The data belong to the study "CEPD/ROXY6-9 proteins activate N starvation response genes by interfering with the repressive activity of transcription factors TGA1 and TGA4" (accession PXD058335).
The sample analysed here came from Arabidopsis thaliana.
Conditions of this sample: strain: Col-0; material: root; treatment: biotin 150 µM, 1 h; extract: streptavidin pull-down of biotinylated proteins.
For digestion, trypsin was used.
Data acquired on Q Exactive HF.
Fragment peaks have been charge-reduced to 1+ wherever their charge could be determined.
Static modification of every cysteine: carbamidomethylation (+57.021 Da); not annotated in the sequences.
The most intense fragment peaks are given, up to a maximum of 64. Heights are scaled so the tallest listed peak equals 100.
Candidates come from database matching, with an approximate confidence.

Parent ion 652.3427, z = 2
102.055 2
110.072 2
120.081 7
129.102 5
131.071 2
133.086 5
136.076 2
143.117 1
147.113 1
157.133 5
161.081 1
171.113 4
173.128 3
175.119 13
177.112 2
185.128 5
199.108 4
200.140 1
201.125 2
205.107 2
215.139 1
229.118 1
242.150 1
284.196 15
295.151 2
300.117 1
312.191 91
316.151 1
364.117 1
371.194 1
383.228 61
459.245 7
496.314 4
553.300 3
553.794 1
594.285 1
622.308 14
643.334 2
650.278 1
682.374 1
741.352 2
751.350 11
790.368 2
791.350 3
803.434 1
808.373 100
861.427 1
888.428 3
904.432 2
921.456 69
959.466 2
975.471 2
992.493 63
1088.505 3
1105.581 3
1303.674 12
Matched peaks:
m/z 175.119: y1 +R
m/z 459.245: y3 +FH
m/z 622.308: y4 +Y
m/z 751.350: y5 +E
m/z 808.373: y6 +G
m/z 921.456: y7 +L
m/z 1105.581: y9 +LA
m/z 199.108: b2 +[Formyl]-GL
m/z 312.191: b3 +L
m/z 383.228: b4 +A
m/z 496.314: b5 +L
m/z 682.374: b7 +GE
m/z 295.151: y2-NH3
m/z 790.368: y6-H2O
m/z 791.350: y6-NH3
m/z 904.432: y7-NH3
m/z 975.471: y8-NH3
m/z 171.113: a2
m/z 284.196: a3
m/z 643.334: precursor-H2O++
m/z 1303.674: precursor
m/z 157.133: int(LA-CO)
m/z 185.128: int(LA)
m/z 242.150: int(ALG)
m/z 371.194: int(ALGE)
m/z 102.055: immonium E
m/z 110.072: immonium H
m/z 120.081: immonium F
m/z 136.076: immonium Y
Assignment: [Formyl]-GLLALGEYFHR (0.90)
PTMs: formylation on the N-terminus | Calculated monoisotopic mass: 1302.6721 Da | Explained intensity: 80% | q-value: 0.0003